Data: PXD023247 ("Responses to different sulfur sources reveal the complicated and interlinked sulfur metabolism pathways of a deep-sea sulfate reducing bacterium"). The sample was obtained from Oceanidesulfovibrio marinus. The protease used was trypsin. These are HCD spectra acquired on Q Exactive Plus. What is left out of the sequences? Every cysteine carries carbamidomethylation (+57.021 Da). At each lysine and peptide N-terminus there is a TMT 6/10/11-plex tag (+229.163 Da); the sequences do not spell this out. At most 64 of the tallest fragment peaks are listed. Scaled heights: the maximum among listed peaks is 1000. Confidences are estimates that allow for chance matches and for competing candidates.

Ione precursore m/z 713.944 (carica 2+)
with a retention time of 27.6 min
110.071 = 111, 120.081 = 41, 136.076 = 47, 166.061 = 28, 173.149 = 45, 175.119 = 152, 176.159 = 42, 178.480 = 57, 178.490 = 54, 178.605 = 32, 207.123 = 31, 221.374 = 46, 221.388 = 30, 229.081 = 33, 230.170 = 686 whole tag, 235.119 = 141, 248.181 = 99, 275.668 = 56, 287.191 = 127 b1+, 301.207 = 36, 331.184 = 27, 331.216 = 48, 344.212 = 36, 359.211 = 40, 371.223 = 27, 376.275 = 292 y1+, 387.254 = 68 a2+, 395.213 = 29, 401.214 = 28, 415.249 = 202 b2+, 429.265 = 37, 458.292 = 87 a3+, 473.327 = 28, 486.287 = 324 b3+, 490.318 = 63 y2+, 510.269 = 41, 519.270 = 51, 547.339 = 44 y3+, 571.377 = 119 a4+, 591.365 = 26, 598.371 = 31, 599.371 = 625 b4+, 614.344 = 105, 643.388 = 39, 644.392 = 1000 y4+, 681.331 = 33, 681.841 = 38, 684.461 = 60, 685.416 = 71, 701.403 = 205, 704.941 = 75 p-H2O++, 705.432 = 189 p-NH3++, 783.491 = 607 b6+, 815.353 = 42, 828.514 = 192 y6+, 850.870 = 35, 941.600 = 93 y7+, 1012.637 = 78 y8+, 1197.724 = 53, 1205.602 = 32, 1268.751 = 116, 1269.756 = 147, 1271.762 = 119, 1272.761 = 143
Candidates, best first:
* GQALIAPGNK (99%)
Mods: only the fixed ones; Chemical formula: C58[13C]8H113N15[15N]2O17; Intensity explained: 64%; Cleavages seen: 8 of 9; From protein: Protein-glutamate methylesterase/protein-glutamine glutaminase (cheB, A0ABX6NEV8); Position in protein: 238-247; Organism: Oceanidesulfovibrio marinus